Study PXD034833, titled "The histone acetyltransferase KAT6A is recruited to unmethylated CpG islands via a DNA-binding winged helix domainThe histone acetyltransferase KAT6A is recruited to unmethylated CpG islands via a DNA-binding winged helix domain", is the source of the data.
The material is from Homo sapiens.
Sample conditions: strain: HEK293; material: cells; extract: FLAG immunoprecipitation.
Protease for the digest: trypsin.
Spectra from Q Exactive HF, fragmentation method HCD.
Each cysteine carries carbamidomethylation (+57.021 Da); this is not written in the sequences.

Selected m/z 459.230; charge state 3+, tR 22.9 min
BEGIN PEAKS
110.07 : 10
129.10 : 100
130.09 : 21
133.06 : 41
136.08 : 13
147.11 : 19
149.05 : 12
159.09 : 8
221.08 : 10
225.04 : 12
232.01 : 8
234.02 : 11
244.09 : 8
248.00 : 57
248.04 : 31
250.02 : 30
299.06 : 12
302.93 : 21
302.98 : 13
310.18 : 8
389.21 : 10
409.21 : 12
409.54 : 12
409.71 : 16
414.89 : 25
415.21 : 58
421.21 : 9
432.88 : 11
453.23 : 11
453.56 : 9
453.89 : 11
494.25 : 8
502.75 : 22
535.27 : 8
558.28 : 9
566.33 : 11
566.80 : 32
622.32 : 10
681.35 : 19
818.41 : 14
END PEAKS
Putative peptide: DQKWHDKQYK [very strong]
Formula: C62H90N18O18; Matched intensity: 48%; Bonds covered: 7 of 9; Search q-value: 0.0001; Protein: Small ribosomal subunit protein uS12 (RPS23, P62266); Taxon: Homo sapiens; Order taken from the database: D1-Q2, K7-Q8
Assigned peaks:
* 147.11 = y1 +K
* 310.18 = y2 +Y
* 566.33 = y4 +KQ
* 681.35 = y5 +D
* 818.41 = y6 +H
* 409.71 = y6^2+
* 502.75 = y7^2+ +W
* 566.80 = y8^2+ +K
* 244.09 = b2 +DQ
* 558.28 = b4 +KW
* 129.10 = y1-18
* 130.09 = y1-17
* 421.21 = y3-17
* 494.25 = y7-17^2+
* 622.32 = y9-17^2+
* 453.23 = p-18^3+
* 453.56 = p-17^3+
* 110.07 = Imm-H
* 136.08 = Imm-Y
* 159.09 = Imm-W
* 453.89 = p-17^3+ isotope